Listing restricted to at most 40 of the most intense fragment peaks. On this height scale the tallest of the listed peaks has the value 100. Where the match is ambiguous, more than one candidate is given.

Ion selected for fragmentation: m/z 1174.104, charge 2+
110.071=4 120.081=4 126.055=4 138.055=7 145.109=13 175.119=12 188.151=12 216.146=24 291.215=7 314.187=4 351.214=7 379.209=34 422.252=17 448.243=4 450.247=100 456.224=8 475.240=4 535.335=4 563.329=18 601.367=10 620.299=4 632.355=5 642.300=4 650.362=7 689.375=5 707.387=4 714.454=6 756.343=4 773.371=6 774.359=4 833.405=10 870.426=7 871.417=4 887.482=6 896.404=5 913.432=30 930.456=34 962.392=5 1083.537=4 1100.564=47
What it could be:
#1 (+144.10)-AYAISGPTVQDGLPPFNWNR | 0.99
PTMs: an iTRAQ 4-plex tag on the N-terminus
Calculated mass: 2346.1879 Da
Intensity explained: 83%
Bonds covered: 11 of 19
Organism: Mus musculus
Stretches of unproven order: P7-D11, G12-L13, P15-N17, W18-N19
What each peak is: imm F (120.081) | whole tag (145.109) | y1 (175.119) | a1 (188.151) | b1 (216.146) | a2 (351.214) | b2 (379.209) | a3 (422.252) | b3 (450.247) | int PPFN (456.224) | y3 (475.240) | a4 (535.335) | b4 (563.329) | b5-18 (632.355) | int PPFNW (642.300) | b5 (650.362) | b6-18 (689.375) | b6 (707.387) | int PPFNWN (756.343) | y6 (833.405) | y7-17 (913.432) | y7 (930.456) | y9-17 (1083.537) | y9 (1100.564)

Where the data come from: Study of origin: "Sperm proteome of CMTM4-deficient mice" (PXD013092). Material from Mus musculus was analysed. Sample details: material: sperm; itraq mix: Cmtm4 knockout and wild type. Digest: trypsin. The experiment used Q Exactive as its mass spectrometer.